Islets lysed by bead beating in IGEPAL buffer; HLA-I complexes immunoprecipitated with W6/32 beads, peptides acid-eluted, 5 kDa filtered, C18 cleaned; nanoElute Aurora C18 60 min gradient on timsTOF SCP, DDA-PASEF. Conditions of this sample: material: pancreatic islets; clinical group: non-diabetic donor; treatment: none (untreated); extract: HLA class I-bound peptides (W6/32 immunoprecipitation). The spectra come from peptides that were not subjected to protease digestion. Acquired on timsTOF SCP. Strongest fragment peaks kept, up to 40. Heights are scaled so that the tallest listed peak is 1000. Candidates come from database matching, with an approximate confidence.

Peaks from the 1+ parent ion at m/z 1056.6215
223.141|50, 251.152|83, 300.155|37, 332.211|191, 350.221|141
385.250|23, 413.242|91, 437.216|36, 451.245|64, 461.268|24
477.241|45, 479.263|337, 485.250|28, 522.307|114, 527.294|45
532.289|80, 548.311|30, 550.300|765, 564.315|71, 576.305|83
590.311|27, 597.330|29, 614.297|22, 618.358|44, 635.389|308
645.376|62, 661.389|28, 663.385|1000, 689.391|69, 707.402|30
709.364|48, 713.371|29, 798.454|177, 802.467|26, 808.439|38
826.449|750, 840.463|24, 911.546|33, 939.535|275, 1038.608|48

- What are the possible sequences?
  HLVEALYLV
Reliability: 99%

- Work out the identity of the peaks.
  663.385 (b6), 550.300 (b5), 826.449 (b7), 479.263 (b4), 635.389 (a6), 939.535 (b8), 798.454 (a7), 350.221 (b3), 522.307 (a5), 413.242 (int(LVEA)), 251.152 (b2), 532.289 (b5-H2O), 689.391 (y6-H2O), 645.376 (b6-H2O), 1038.608 (precursor-H2O), 477.241 (int(EALY)), 808.439 (b7-H2O), 300.155 (int(VEA)), 911.546 (a8), 707.402 (y6)